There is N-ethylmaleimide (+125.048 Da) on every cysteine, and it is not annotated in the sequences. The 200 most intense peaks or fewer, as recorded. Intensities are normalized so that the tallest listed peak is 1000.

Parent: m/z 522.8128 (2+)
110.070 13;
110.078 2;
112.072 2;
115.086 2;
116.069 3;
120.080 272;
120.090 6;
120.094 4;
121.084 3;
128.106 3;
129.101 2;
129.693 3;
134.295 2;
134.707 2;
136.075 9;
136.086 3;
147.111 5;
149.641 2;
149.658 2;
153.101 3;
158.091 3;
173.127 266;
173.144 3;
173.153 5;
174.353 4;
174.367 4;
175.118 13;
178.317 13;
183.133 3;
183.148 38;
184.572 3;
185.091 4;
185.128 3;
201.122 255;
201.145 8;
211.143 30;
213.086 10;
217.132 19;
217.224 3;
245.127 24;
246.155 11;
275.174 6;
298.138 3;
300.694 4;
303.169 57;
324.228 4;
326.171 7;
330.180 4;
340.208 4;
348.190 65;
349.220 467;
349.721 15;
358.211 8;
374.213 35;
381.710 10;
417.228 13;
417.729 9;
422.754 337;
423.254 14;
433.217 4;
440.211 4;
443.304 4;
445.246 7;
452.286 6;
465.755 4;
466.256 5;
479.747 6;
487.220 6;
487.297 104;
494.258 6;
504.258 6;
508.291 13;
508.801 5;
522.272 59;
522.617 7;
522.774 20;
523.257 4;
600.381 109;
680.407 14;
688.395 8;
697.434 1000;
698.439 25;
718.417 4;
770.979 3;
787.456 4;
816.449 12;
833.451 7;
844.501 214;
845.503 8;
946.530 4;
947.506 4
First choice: SLFPLLQAR, 0.99
Modifications: none; Error: -1.6 ppm; Intensity explained: 88%; Bonds covered: 7 of 8; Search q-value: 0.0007; Residues whose order the peaks leave open: S1-L2
What each peak is: 120.08 [Imm-F] | 121.08 [Imm-F iso1] | 158.09 [y1-NH3] | 173.13 [a2] | 175.12 [y1] | 183.15 [int(PL-CO)] | 201.12 [b2] | 211.14 [int(PL)] | 217.13 [int(FP-CO)] | 245.13 [int(FP)] | 246.16 [y2] | 300.69 [y5 2+] | 324.23 [int(PLL)] | 330.18 [b3-H2O] | 348.19 [b3] | 349.22 [y6 2+] | 349.72 [y6 2+ iso1] | 358.21 [int(LFP)] | 374.21 [y3] | 422.75 [y7 2+] | 423.25 [y7 2+ iso1] | 445.25 [b4] | 452.29 [int(PLLQ)] | 487.30 [y4] | 600.38 [y5] | 680.41 [y6-NH3] | 697.43 [y6] | 698.44 [y6 iso1] | 844.50 [y7] | 845.50 [y7 iso1]

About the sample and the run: The study covers Yarrowia lipolytica and Rhodotorula toruloides. The sample: strain: IFO0880; material: cells; method: label-free data-dependent acquisition, Orbitrap Fusion Lumos. The peptides come from proteins digested with trypsin. Fragmentation type: HCD.